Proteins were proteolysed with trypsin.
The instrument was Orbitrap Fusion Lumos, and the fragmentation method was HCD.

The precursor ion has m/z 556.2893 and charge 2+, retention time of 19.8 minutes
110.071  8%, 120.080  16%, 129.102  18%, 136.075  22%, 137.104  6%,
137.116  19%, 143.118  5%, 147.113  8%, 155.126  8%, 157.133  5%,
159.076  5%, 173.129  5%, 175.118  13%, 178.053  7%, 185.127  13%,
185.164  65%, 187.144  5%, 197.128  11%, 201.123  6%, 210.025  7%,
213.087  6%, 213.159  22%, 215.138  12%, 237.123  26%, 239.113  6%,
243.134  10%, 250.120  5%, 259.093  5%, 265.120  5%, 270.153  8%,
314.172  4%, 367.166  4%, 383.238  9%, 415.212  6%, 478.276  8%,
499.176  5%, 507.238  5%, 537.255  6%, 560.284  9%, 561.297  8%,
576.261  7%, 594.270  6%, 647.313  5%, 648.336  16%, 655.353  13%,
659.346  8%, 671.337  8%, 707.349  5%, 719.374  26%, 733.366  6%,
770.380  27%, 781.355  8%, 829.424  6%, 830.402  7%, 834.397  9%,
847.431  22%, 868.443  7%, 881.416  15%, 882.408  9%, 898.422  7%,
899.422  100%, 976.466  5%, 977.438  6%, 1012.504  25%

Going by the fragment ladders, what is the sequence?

Given a precursor m/z of 556.2893 and a charge of 2+, the neutral mass equals 1110.564 Da.

We read the y series from the C-terminus, starting from water plus a proton (19.018):
y1 155.126: +136.108 = K(+8.01)
y2 270.153: +115.027 = D
y3 383.238: +113.085 = L/I
y? 655.353: +272.115 = an open gap
y? 770.380: +115.027 = D
y? 899.422: +129.042 = E
y? 1012.504: +113.082 = L/I
Last y ion to MH+: 99.07 = V

Partial sequence: VLED<272.115>LDK(+8). L = Leu or Ile.

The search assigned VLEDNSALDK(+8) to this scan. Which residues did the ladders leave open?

272.115 = NSA (calculated 272.112)
Its calculated mass is 1110.565 Da, and the precursor gives 1110.564.

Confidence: 99%
Fragment assignments:
y1-18	137.116
y1	155.126
a2	185.164
b2	213.159
y2	270.153
y3	383.238
y6	655.353
y7	770.380
y8-18	881.416
y8-17	882.408
y8	899.422
y9	1012.504